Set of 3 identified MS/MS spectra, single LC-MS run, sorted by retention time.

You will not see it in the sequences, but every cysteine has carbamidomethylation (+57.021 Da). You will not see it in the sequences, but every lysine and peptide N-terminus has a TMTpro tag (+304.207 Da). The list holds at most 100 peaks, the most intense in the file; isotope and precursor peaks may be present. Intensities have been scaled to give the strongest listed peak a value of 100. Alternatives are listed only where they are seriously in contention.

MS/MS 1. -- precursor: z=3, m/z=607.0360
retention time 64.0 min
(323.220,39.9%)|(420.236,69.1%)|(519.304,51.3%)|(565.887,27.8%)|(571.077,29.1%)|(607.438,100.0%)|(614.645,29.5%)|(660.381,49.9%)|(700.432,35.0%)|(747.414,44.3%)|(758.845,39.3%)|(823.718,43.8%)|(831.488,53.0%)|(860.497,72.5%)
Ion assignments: b1 (420.236), b2 (519.304), y5 (660.381), y6 (747.414), y7 (860.497)
Suggested sequence: DVIGLRISPLQFR isolated at M+1
ID confidence: 90%
Calculated monoisotopic mass: 1817.0848 Da; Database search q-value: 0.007; Organism: Homo sapiens

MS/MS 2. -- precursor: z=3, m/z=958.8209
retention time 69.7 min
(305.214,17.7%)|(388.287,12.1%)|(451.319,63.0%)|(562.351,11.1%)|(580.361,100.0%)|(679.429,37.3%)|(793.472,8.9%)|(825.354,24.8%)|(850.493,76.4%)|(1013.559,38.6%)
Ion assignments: tag ion (305.214), y1 (451.319), y2-18 (562.351), y2 (580.361), y3 (679.429), y4 (793.472), b4 (825.354), y5 (850.493), y6 (1013.559)
Suggested sequence: MNCDRVFNVFCLYGNVEK isolated at M+1
ID confidence: 90%
Calculated monoisotopic mass: 2872.4320 Da; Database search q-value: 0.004; Organism: Homo sapiens

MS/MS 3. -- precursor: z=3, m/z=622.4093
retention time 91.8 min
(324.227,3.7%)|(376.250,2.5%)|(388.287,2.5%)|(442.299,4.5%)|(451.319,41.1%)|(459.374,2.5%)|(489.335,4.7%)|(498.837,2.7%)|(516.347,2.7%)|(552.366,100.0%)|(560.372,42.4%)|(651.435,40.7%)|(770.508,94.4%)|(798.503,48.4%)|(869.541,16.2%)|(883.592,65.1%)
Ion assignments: internal PLL (324.227), b1 (376.250), y1 (451.319), b2 (489.335), y2 (552.366), b3 (560.372), y3 (651.435), b5 (770.508), y4 (798.503), y5 (869.541), b6 (883.592)
Suggested sequence: ALAPLLLAFVTK
ID confidence: 99%
Calculated monoisotopic mass: 1864.2047 Da; Organism: Homo sapiens

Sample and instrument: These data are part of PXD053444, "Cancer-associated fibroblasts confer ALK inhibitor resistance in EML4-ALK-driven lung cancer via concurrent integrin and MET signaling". The sample derives from Homo sapiens. Sample details: run type: fraction series; extract: whole proteome (no phospho-enrichment); tmt channels: vehicle (DMSO) or ALK inhibitor (AL1), monoculture or coculture with fibroblasts, 4 replicates each; fraction: 02. The peptides result from digestion with trypsin. MS/MS acquired on Q Exactive.